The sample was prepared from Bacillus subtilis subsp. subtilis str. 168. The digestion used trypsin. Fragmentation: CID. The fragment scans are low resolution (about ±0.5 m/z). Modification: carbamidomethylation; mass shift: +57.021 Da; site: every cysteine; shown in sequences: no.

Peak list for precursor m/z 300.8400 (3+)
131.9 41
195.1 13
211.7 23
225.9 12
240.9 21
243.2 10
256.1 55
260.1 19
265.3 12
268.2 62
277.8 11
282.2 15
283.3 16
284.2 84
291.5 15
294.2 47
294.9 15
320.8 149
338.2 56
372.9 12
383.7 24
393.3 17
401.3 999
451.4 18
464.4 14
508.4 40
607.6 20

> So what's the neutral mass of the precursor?
Subtract 1.00728 from the m/z and multiply the result by 3: 899.498 Da.

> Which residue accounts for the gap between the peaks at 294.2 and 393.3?
The difference is 99.1, which corresponds to valine (V), residue mass 99.1.

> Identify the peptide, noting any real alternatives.
VGHVGLYR
Certainty: 99%

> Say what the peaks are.
401.3: y7 2+, 268.2: y7 3+, 338.2: y2, 294.2: b3, 508.4: y4, 393.3: b4